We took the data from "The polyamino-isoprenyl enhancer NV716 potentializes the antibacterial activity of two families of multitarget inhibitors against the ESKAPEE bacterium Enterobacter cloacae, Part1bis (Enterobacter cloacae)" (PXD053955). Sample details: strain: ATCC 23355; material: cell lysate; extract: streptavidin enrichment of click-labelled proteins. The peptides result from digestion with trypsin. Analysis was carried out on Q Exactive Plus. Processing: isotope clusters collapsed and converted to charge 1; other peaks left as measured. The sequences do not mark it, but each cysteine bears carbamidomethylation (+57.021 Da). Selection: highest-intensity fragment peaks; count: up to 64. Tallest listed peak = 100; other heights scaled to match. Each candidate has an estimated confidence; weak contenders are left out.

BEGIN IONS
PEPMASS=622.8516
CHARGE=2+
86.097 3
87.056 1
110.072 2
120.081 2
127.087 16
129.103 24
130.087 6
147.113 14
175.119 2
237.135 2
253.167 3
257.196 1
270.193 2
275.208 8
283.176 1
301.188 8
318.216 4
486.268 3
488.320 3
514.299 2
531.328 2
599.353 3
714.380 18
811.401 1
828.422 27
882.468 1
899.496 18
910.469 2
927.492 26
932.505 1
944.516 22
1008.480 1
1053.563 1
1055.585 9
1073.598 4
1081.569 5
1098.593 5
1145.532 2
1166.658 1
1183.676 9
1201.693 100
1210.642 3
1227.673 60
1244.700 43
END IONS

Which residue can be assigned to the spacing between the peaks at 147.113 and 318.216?
Observed difference: 171.103. Matching residue: lysine (K) with carbamylation. Residue mass: 171.101.

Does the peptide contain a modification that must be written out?
Yes, this peptide has carbamylation on K9.

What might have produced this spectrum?
LRSEIDNVK[Carbamyl]K, probability 0.90

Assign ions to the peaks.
{"prec": 1244.700, "b7": 828.422, "b8": 927.492, "y1-H2O": 129.103, "b6": 714.380, "a8": 899.496, "y1": 147.113, "y2-NH3": 301.188, "y1-NH3": 130.087, "b9-NH3": 1081.569, "b9": 1098.593, "y2": 318.216, "b2-NH3": 253.167, "b5": 599.353, "Imm-L/I": 86.097, "b4": 486.268, "y4-NH3": 514.299, "y4": 531.328, "b8-NH3": 910.469, "b2": 270.193, "b7-NH3": 811.401, "Imm-N": 87.056}

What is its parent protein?
Keratin, type II cytoskeletal 1 (KRT1, P04264, Homo sapiens), residues 408 to 417.

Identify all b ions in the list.
b2, b4, b5, b6, b7, b8 and b9.

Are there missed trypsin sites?
Yes: after R2 (1 in all).